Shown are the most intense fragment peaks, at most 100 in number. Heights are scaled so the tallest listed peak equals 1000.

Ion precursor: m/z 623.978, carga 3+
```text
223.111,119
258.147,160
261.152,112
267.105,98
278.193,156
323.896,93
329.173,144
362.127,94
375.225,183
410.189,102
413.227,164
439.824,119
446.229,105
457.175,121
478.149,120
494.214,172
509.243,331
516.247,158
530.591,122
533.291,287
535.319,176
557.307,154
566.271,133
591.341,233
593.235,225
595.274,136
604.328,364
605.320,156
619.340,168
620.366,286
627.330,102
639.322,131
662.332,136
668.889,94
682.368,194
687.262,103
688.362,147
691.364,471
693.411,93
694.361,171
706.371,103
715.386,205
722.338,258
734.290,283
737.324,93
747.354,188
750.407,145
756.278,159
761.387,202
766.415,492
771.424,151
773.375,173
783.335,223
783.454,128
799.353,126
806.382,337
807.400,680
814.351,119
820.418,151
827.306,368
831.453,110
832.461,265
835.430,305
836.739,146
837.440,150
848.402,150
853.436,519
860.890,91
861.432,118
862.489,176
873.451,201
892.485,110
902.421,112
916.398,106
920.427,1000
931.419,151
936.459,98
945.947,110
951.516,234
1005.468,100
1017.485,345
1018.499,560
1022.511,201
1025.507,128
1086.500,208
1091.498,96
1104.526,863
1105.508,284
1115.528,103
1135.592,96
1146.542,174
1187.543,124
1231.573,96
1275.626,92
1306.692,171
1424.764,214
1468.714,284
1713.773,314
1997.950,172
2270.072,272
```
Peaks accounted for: y5 at 533.29, y6 +A at 604.33, y7 +S at 691.36, y8 +D at 806.38, y9 +N at 920.43, y10 +P at 1017.49, y10^2 at 509.24, y11 +S at 1104.53, b5 at 619.34, b6 +F at 766.42, b7 +S at 853.44, y5-H2O^2 at 258.15, y9-H2O at 902.42, y11-H2O at 1086.50, y14-H2O^2 at 747.35, b7-H2O at 835.43
Sequences that fit:
- TKEFLFSPNDSASDIAK: 99%
Share of listed intensity explained: 30%; Bonds covered: 8 of 16; Source protein: Ubiquitin-like protein 3 (UBL3, O95164); Residues: 21-37; Organism: Homo sapiens; Observed mass: 1868.912 Da; Residues whose order the peaks leave open: T1-L5, S13-K17

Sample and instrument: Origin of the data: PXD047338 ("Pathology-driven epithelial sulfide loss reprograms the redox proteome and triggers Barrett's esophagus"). Organism of origin: Homo sapiens. Sample conditions: material: esophageal biopsy. The proteins had been digested by trypsin. Acquired on timsTOF Pro 2.